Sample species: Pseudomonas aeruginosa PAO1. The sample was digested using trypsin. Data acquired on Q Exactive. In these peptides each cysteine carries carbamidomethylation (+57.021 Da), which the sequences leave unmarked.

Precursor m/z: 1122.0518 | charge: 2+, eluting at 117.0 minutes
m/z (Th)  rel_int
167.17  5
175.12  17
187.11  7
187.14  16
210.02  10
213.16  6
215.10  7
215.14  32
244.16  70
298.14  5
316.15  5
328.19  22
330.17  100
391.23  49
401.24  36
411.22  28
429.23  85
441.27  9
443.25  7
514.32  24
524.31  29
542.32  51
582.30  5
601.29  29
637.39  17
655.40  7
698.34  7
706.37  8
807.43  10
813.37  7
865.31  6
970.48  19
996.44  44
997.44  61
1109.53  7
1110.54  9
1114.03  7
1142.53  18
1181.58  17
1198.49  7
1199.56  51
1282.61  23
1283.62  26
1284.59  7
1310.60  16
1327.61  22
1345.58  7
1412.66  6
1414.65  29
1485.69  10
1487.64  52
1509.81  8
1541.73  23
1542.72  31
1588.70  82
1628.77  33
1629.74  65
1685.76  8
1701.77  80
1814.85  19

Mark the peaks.
187.11 (internal-DV-CO), 187.14 (a2), 213.16 (internal-VI), 215.10 (internal-DV), 215.14 (b2), 244.16 (y2), 298.14 (internal-SEV-H2O), 316.15 (internal-SEV), 328.19 (internal-LDV), 330.17 (b3), 391.23 (y3), 401.24 (a4), 411.22 (b4-H2O), 429.23 (b4), 441.27 (internal-LDVI), 514.32 (a5), 524.31 (b5-H2O), 542.32 (b5), 637.39 (b6-H2O), 655.40 (b6), 706.37 (y6), 807.43 (y7), 970.48 (y8), 1142.53 (y10), 1199.56 (y11), 1310.60 (y12-NH3), 1327.61 (y12), 1487.64 (y13), 1588.70 (y14), 1701.77 (y15), 1814.85 (y16)

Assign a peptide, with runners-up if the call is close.
1) TLDVILTCQGGDYTSEVFPK	0.99

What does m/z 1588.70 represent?
Ion: y14. m/z: 1588.70. Corresponds to the last 14 residues (TCQGGDYTSEVFPK), charge 1+.

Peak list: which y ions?
y2, y3, y6, y7, y8, y10, y11, y12, y13, y14, y15 and y16.

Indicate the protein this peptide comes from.
Aspartate-semialdehyde dehydrogenase (asd, Q51344), residues 65 to 84.